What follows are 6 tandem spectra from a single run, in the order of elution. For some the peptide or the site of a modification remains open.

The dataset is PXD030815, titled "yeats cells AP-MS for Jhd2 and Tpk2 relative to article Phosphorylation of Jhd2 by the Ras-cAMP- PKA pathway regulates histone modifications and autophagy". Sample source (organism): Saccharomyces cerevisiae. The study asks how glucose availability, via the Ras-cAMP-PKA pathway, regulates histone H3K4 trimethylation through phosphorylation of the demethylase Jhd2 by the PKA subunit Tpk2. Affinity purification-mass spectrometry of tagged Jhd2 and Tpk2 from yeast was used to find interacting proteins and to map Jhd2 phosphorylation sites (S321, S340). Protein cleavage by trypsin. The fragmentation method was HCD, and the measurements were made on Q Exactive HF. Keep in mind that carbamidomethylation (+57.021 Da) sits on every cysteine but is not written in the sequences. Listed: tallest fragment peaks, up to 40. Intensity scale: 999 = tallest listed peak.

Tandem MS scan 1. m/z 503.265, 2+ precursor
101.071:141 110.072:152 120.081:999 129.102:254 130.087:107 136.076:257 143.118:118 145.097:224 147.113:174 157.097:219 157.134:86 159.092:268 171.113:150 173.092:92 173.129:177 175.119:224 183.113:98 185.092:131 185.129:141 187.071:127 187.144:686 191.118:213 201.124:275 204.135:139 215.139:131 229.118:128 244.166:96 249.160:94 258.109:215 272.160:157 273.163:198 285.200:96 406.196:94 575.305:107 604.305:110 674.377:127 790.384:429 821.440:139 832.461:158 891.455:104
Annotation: 120.081 (Imm-F), 129.102 (y1-H2O), 130.087 (y1-NH3), 147.113 (y1), 157.097 (a2), 185.092 (b2), 204.135 (y2), 575.305 (y5), 674.377 (y6), 821.440 (y7)
Sequences that fit:
1. SPFVELEGK | high
Observed mass: 1004.515 Da | Residues the ladder does not order: S1-P2, E5-E7

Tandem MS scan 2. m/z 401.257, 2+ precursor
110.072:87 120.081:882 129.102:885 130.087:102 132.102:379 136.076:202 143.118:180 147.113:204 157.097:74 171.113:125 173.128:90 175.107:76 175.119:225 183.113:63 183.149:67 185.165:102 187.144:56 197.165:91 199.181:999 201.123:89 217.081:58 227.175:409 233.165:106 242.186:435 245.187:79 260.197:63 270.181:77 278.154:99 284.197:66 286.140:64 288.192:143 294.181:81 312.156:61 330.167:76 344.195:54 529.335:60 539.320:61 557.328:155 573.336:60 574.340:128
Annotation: 132.102 (y1), 227.175 (y2-H2O), 245.187 (y2), 529.335 (a5), 539.320 (b5-H2O), 557.328 (b5), 574.340 (y5)
Sequences that fit:
1. KVISEIL | low
2. KVLSELL | very low
Observed mass: 800.499 Da

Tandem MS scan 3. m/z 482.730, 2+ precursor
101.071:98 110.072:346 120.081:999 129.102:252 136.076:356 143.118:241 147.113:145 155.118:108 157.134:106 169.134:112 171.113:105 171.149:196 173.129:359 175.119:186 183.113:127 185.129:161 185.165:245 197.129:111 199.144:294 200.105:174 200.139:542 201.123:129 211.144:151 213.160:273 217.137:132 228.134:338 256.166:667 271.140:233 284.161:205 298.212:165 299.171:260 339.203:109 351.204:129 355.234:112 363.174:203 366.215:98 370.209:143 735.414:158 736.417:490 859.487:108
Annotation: 110.072 (Imm-H), 120.081 (Imm-F), 363.174 (b4)
Sequences that fit:
1. SGFAFGHEL | very low
Observed mass: 963.445 Da

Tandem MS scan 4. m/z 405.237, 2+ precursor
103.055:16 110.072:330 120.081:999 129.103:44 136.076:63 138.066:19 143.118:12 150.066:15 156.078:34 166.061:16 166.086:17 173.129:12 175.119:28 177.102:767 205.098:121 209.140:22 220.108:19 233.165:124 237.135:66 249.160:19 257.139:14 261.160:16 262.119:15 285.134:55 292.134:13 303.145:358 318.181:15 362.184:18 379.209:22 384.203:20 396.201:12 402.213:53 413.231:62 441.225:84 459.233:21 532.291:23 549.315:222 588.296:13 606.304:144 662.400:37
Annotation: 120.081 (Imm-F), 175.119 (y1), 233.165 (a2), 261.160 (b2), 318.181 (b3), 362.184 (y3-NH3), 379.209 (y3), 532.291 (y5-NH3), 549.315 (y5), 662.400 (y6)
Sequences that fit:
1. FLGLFGR | moderate
Observed mass: 808.459 Da

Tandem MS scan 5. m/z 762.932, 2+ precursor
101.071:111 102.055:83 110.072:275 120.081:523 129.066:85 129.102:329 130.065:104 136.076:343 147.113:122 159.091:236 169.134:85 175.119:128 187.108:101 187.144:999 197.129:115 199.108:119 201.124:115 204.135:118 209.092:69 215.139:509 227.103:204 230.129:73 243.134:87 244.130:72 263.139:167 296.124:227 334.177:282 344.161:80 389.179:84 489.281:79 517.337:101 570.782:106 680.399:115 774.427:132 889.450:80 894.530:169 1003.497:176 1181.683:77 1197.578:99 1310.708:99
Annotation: 102.055 (Imm-E), 129.102 (y1-H2O), 136.076 (Imm-Y), 147.113 (y1), 187.144 (a2), 197.129 (b2-H2O), 215.139 (b2), 334.177 (internal-LYG), 517.337 (y5), 680.399 (y6), 894.530 (y8), 1181.683 (y11)
Sequences that fit:
1. TLESTVTLYGTIVK | high
Observed mass: 1523.849 Da | Residues the ladder does not order: T1-L2, S4-V6, T7-L8, G10-V13

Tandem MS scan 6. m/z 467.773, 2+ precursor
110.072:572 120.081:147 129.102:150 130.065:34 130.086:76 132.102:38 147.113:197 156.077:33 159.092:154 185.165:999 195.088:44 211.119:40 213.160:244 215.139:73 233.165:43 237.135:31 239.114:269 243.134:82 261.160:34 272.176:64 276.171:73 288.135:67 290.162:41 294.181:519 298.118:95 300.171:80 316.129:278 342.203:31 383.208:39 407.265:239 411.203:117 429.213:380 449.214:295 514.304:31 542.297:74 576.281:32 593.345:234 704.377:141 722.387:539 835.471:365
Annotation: 120.081 (Imm-F), 129.102 (y1-H2O), 130.086 (y1-NH3), 147.113 (y1), 159.092 (Imm-W), 185.165 (a2), 213.160 (b2), 215.139 (internal-LE-CO), 233.165 (internal-LF-CO), 243.134 (internal-LE), 261.160 (internal-LF), 272.176 (internal-WL-CO), 276.171 (y2-H2O), 288.135 (internal-EW-CO), 294.181 (y2), 298.118 (internal-EW-H2O), 300.171 (internal-WL), 316.129 (internal-EW), 342.203 (b3), 407.265 (y3), 411.203 (internal-LEW-H2O), 429.213 (internal-LEW), 542.297 (internal-LEWL), 576.281 (internal-EWLF), 593.345 (y4), 704.377 (y5-H2O), 722.387 (y5), 835.471 (y6)
Sequences that fit:
1. VLEWLFK | very high
Observed mass: 933.531 Da | Residues the ladder does not order: none